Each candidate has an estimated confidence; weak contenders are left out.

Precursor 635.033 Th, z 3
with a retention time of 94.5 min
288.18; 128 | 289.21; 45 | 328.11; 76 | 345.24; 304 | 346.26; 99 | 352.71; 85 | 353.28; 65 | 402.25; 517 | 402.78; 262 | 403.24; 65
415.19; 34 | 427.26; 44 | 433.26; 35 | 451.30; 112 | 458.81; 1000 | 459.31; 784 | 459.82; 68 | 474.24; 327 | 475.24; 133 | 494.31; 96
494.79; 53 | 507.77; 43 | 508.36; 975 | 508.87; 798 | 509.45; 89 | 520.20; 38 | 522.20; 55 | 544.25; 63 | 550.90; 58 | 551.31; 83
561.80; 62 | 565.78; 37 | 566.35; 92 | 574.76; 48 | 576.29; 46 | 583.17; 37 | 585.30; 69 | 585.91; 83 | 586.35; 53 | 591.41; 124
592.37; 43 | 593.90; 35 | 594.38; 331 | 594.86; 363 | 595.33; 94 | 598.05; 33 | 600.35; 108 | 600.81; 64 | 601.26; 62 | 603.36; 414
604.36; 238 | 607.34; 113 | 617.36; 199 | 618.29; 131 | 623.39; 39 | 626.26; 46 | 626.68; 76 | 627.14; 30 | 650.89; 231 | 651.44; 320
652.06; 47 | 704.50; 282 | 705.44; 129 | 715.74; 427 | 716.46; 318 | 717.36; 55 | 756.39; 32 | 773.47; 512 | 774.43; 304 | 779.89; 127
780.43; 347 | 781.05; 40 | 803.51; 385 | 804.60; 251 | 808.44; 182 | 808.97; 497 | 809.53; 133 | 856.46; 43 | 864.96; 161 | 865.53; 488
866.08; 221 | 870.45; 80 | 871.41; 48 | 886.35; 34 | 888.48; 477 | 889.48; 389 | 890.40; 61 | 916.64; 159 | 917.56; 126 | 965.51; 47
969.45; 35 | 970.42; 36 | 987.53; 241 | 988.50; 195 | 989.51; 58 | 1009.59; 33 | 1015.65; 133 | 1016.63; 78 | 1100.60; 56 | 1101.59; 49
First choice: (tmtpro)-QSAIVLVDGLEEGLR
Est. probability: 60%
Not ruled out: (tmtpro)-QSAIVLVDGIEEGLR - 40%
Neutral mass: 1902.077 Da
Peaks accounted for, taking the likeliest candidate:
508.36: b7^2
773.47: y7
888.48: y8
715.74: b11^2
603.36: y5
803.51: b5
780.43: b12^2
594.38: b9^2
474.24: y4
716.46: y6
345.24: y3
774.43: y7 isotope
704.50: b4
804.60: b5 isotope
987.53: y9
650.89: b10^2
808.44: b13^2
864.96: b14^2
916.64: b6
1015.65: b7
475.24: y4 isotope
705.44: b4 isotope
288.18: y2
591.41: b3
600.35: y11^2
494.31: y9^2
1016.63: b7 isotope
550.90: y10^2
1100.60: y10
717.36: y6 isotope
1101.59: y10 isotope
592.37: b3 isotope
433.26: b1

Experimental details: The sample analysed here came from Streptomyces formicae. Conditions of this sample: material: whole-cell biomass; medium: SFM agar; time: 5 days growth. enzyme=trypsin. For these measurements the instrument was Orbitrap Eclipse and fragmentation was done by CID. Expect fragment mass errors of up to 0.5 m/z.